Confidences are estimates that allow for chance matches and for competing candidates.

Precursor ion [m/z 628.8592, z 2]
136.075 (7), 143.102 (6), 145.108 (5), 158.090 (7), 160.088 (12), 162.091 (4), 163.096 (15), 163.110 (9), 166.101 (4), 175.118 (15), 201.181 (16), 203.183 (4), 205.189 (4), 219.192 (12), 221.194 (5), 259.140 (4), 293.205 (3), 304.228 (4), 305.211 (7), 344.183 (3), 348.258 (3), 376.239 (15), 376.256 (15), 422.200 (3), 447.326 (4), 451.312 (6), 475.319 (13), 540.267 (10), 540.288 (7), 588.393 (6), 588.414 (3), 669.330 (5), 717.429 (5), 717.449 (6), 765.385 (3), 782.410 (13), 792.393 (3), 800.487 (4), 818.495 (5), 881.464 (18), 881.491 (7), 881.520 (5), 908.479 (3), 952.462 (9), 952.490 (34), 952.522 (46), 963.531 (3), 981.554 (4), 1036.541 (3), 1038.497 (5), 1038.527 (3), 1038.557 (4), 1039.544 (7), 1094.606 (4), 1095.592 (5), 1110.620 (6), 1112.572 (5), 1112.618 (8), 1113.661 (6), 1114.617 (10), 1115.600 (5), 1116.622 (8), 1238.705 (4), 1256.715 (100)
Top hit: [+304.2054]-AVIETYTR
Assignment confidence: 99%
Other contenders: none
PTMs: an iTRAQ 8-plex tag on the N-terminus
Chemical formula: C49[13C]7H93N14[15N]O17
Precursor error: -3.2 ppm
Intensity explained: 44%
Taxon: Thermococcus eurythermalis
Measured neutral mass: 1255.704 Da
Assigned peaks:
136.075 7 Y immonium
143.102 6 ?
145.108 5 ?
158.090 7 y1-17
160.088 12 ?
162.091 4 ?
163.096 15 ?
163.110 9 ?
166.101 4 ?
175.118 15 y1
201.181 16 ?
203.183 4 ?
205.189 4 ?
219.192 12 ?
221.194 5 ?
259.140 4 y2-17
293.205 3 ?
304.228 4 ?
305.211 7 intact tag
344.183 3 internal IET
348.258 3 a1
376.239 15 ?
376.256 15 b1
422.200 3 y3-17
447.326 4 a2
451.312 6 ?
475.319 13 b2
540.267 10 y4
540.288 7 ?
588.393 6 b3
588.414 3 ?
669.330 5 y5
717.429 5 ?
717.449 6 b4
765.385 3 y6-17
782.410 13 y6
792.393 3 ?
800.487 4 b5-18
818.495 5 b5
881.464 18 y7
881.491 7 ?
881.520 5 ?
908.479 3 ?
952.462 9 ?
952.490 34 ?
952.522 46 ?
963.531 3 b6-18
981.554 4 b6
1036.541 3 ?
1038.497 5 ?
1038.527 3 ?
1038.557 4 ?
1039.544 7 ?
1094.606 4 ?
1095.592 5 ?
1110.620 6 ?
1112.572 5 ?
1112.618 8 ?
1113.661 6 ?
1114.617 10 ?
1115.600 5 ?
1116.622 8 ?
1238.705 4 ?
1256.715 100 prec

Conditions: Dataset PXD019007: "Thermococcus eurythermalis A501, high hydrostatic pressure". Source species: Thermococcus eurythermalis. The digestion used trypsin. The instrument was TripleTOF 5600.